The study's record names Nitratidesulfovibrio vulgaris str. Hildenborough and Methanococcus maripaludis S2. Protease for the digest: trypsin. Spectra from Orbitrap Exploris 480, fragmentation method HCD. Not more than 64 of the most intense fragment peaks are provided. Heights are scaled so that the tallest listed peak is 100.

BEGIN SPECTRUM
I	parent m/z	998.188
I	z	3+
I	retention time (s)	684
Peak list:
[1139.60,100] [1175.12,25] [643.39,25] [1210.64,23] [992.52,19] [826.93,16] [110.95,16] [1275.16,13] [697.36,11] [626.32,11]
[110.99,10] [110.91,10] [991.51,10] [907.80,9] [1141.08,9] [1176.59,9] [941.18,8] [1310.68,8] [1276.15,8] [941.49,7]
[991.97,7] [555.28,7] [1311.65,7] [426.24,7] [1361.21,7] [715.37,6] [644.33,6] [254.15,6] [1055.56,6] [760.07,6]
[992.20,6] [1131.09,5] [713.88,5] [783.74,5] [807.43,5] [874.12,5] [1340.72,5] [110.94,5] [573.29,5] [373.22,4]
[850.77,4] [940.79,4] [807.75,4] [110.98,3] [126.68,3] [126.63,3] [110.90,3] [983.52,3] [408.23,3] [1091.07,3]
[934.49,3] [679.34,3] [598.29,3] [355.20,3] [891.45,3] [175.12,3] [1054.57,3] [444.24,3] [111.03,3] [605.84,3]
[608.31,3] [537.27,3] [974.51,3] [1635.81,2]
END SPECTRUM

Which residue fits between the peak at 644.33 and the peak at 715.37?
A difference of 71.04 is observed; it matches alanine (A), residue mass 71.04.

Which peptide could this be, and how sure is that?
ATVTAEAAPAKTVEPESERPQADKPATAR, 0.99

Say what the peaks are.
y(1) 175.12 | b(3)-H2O 254.15 | b(4)-H2O 355.20 | b(5)-H2O 426.24 | b(5) 444.24 | b(6)-H2O 555.28 | b(6) 573.29 | y(11) 2+ 605.84 | b(7)-H2O 626.32 | y(6) 643.39 | b(7) 644.33 | b(8)-H2O 697.36 | y(13) 2+ 713.88 | b(8) 715.37 | y(15) 2+ 826.93 | y(16) 2+ 891.45 | y(26) 3+ 907.80 | y(28) 3+ 974.51 | y(18) 2+ 991.51 | precursor-NH3 3+ 992.52 | y(10) 1054.57 | y(19) 2+ 1055.56 | y(20) 2+ 1091.07 | y(21)-NH3 2+ 1131.09 | y(21) 2+ 1139.60 | y(22) 2+ 1175.12 | y(23) 2+ 1210.64 | y(24) 2+ 1275.16 | y(25) 2+ 1310.68 | b(14) 1340.72 | y(26) 2+ 1361.21